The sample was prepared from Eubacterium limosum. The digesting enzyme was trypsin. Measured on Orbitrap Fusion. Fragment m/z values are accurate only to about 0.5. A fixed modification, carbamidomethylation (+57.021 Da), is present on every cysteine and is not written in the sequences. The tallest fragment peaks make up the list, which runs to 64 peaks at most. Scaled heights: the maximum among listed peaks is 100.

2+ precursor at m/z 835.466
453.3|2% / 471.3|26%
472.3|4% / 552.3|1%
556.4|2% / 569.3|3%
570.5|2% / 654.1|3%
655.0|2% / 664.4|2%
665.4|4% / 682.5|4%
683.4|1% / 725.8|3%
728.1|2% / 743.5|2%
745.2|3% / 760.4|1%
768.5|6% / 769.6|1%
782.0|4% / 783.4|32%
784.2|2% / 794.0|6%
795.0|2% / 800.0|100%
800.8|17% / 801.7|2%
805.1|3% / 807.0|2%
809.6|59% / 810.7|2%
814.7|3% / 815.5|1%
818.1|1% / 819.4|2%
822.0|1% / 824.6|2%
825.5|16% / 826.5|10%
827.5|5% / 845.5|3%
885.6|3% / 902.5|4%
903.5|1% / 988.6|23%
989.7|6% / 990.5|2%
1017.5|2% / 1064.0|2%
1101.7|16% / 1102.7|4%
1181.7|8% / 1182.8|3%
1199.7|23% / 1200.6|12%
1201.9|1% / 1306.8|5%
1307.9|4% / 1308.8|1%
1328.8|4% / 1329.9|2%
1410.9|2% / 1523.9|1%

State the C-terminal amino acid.
K (lysine).

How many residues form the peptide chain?
Length: 16 residues.

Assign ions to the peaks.
471.3 y4 | 768.5 y7 +PTV | 825.5 y8 +G | 988.6 y9 +Y | 1101.7 y10 +I | 1328.8 y12 +QV | 807.0 y15++ +QGV | 569.3 b6 | 682.5 b7 +I | 845.5 b8 +Y | 902.5 b9 +G | 1199.7 b12 +PTV | 1523.9 b15 +PNI | 664.4 b7-H2O | 665.4 b7-NH3 | 1181.7 b12-H2O | 472.3 y4 isotope | 683.4 b7 isotope | 769.6 y7 isotope | 903.5 b9 isotope | 989.7 y9 isotope | 1102.7 y10 isotope | 1182.8 b12-H2O isotope | 1329.9 y12 isotope

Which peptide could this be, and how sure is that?
GQGVQVIYGPTVPNIK [confident, 99%]